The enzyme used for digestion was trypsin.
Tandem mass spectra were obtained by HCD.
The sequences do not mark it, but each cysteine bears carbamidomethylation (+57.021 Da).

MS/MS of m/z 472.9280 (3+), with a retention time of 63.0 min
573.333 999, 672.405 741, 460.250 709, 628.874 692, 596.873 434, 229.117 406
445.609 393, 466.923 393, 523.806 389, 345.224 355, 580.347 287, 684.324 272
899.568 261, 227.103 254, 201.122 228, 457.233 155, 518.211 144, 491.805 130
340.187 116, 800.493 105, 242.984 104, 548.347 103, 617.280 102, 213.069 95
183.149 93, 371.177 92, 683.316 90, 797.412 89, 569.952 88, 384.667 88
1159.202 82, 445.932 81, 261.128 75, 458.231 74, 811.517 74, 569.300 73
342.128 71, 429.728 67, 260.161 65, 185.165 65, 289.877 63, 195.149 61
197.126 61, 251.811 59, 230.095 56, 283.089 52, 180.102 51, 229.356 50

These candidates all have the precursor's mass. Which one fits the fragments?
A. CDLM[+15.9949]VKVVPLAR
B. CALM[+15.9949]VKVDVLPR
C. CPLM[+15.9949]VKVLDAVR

CPLM[+15.9949]VKVLDAVR, labeled C. Matched b and y ions stand at 1 for A, 1 for B and 12 for C.

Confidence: very strong
What each peak is: internal LD-CO = 201.122, internal LD = 229.117, a(2) = 230.095, internal LM[+15.9949] = 261.128, y(3) = 345.224, b(3) = 371.177, y(4) = 460.250, parent-H2O(3+) = 466.923, y(9)-CH4SO(2+) = 491.805, b(4) = 518.211, y(9)(2+) = 523.806, y(10)-CH4SO(2+) = 548.347, y(5) = 573.333, y(10)(2+) = 580.347, y(11)-CH4SO(2+) = 596.873, b(5) = 617.280, y(11)(2+) = 628.874, y(6) = 672.405, y(7) = 800.493, y(8) = 899.568